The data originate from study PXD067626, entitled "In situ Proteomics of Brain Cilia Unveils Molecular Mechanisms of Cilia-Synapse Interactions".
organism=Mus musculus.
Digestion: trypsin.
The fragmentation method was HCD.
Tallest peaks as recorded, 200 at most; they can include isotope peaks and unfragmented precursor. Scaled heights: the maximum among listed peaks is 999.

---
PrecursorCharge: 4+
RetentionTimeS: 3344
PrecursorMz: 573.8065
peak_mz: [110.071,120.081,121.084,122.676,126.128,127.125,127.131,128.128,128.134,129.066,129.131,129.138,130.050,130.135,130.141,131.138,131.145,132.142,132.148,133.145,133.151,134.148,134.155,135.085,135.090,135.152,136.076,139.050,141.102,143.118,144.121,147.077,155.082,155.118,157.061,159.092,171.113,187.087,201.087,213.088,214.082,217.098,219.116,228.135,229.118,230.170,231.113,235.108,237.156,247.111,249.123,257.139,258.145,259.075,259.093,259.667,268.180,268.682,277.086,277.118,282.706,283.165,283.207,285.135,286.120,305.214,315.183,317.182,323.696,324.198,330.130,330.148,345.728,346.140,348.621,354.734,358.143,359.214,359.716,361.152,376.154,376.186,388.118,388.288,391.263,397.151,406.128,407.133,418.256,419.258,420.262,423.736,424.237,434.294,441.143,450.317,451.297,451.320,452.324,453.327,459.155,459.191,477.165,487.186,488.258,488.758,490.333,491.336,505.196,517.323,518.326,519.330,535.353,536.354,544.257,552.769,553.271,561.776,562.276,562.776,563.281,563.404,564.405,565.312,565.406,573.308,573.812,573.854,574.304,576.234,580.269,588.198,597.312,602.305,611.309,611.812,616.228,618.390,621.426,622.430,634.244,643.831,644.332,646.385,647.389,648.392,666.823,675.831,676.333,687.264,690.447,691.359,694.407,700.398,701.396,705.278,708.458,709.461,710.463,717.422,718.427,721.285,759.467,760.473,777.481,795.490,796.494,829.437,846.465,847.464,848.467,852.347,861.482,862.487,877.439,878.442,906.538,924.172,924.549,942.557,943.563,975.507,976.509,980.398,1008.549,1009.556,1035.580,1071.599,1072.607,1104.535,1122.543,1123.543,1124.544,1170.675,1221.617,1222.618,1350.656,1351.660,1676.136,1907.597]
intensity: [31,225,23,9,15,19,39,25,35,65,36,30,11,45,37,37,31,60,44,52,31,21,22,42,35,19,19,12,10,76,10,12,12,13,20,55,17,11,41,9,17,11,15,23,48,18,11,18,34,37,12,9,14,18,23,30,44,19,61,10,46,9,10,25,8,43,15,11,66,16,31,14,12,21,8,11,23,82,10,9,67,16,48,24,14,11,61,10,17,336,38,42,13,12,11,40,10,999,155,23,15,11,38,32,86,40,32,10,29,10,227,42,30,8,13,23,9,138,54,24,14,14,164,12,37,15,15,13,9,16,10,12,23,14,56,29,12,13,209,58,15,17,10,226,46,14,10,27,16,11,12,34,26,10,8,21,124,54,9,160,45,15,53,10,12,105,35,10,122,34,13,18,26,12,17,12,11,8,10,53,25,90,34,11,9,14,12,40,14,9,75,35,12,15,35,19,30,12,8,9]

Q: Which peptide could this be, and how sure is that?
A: [TMTpro]-NVQAEEM[Oxidation]VEFSSGLK[TMTpro], probability 0.99

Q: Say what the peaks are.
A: 451.320 (y1); 419.258 (b1); 518.326 (b2); 646.385 (b3); 120.081 (imm F); 621.426 (y3); 564.405 (y2); 717.422 (b4); 452.324 (y1 iso1); 708.458 (y4); 846.465 (b5); 795.490 (y5); 975.507 (b6); 143.118 (internal-GL-CO); 1122.543 (b7); 376.154 (internal-EM[Oxidation]V); 277.086 (internal-EM[Oxidation]); 406.128 (internal-EEM[Oxidation]); 132.142 (reporter); 622.430 (y3 iso1); 709.461 (y4 iso1); 942.557 (y6); 133.145 (reporter); 388.118 (internal-EEM[Oxidation]-H2O); 229.118 (internal-VE); 647.389 (b3 iso1); 282.706 (y2^2); 718.427 (b4 iso1); 130.135 (reporter); 132.148 (reporter); 305.214 (whole tag); 519.330 (b2 iso1); 201.087 (internal-AE); 1071.599 (y7); 127.131 (reporter); 477.165 (internal-AEEM[Oxidation]); 420.262 (b1 iso1); 247.111 (internal-M[Oxidation]V); 130.141 (reporter); 131.138 (reporter); 565.406 (y2 iso1); 129.131 (reporter); 1123.543 (b7 iso1); 1221.617 (b8); 128.134 (reporter); 796.494 (y5 iso1); 976.509 (b6 iso1); 847.464 (b5 iso1); 490.333 (a2); 131.145 (reporter); 133.151 (reporter); 330.130 (internal-AEE); 129.138 (reporter); 1350.656 (b9); 505.196 (internal-EEM[Oxidation]V); 128.128 (reporter); 943.563 (y6 iso1); 228.135 (internal-VQ); 358.143 (internal-EM[Oxidation]V-H2O); 453.327 (y1 iso2); 259.093 (internal-EE); 121.084 (imm F iso1); 134.155 (reporter); 134.148 (reporter); 135.152 (reporter); 1222.618 (b8 iso1); 127.125 (reporter); 235.108 (internal-FS); 259.075 (internal-EM[Oxidation]-H2O); 171.113 (internal-GL); 376.186 (internal-VEF); 126.128 (reporter); 219.116 (internal-M[Oxidation]V-CO); 1170.675 (y8); 258.145 (internal-SGL); 391.263 (a1); 648.392 (b3 iso2); 1072.607 (y7 iso1); 618.390 (a3); 848.467 (b5 iso2); 1351.660 (b9 iso1); 1124.544 (b7 iso2); 434.294 (y1-NH3); 777.481 (y5-H2O); 345.728 (y4-H2O^2); 249.123 (internal-EF-CO); 690.447 (y4-H2O); 217.098 (internal-FS-H2O); 354.734 (y4^2); 277.118 (internal-EF); 700.398 (b4-NH3); 924.549 (y6-H2O); 491.336 (a2 iso1); 829.437 (b5-NH3); 144.121 (internal-GL-CO iso1); 407.133 (internal-EEM[Oxidation] iso1); 283.207 (y2^2 iso1); 1104.535 (b7-H2O); 710.463 (y4 iso2); 701.396 (b4-NH3 iso1)

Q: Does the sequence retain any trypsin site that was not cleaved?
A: The peptide contains none.

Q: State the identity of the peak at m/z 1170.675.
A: m/z 1170.675 = y8; the last 8 residues (VEFSSGLK), charge 1+.